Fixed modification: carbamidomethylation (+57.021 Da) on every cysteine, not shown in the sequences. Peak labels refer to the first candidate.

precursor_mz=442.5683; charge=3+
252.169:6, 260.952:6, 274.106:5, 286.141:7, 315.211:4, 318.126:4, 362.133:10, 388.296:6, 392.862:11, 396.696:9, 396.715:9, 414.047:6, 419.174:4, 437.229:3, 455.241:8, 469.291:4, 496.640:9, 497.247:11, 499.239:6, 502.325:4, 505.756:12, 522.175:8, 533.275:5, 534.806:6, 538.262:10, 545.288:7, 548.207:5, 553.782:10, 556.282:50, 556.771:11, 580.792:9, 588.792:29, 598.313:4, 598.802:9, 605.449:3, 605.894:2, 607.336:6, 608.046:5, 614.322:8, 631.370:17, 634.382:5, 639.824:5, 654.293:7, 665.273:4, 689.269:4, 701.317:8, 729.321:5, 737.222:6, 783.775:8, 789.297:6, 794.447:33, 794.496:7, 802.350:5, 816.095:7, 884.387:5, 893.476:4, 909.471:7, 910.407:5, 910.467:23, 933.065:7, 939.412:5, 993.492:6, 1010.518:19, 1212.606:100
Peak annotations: 388.296 -> y3, 419.174 -> int TTTD, 455.241 -> y7²⁺, 497.247 -> y8-NH3²⁺, 502.325 -> y4, 505.756 -> y8²⁺, 556.282 -> y9²⁺, 631.370 -> y5, 794.447 -> y6, 909.471 -> y7, 993.492 -> y8-NH3, 1010.518 -> y8, 1212.606 -> y10
Best hit: ITTTDYENLKK
Confidence: 99%
Molecular formula: C58H96N14O21
Calculated monoisotopic mass: 1324.6874 Da
Observed mass: 1324.683 Da
Order taken from the database: L9-K11

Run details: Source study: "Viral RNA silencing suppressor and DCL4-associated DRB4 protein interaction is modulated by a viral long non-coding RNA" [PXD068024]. Sample origin: Nicotiana benthamiana. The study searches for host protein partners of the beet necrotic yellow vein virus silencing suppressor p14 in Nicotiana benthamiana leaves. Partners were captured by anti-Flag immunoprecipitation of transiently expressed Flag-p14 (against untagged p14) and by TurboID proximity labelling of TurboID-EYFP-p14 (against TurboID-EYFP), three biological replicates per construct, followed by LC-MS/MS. Sample details: material: leaf; treatment: TurboID-EYFP-p14 (bait); extract: streptavidin enrichment of biotinylated proteins; dose: 200 µM biotin; time: 40 h post-infiltration plus 6 h biotin; method: timsTOF Pro 2, DDA. Enzymatic digestion was performed using trypsin.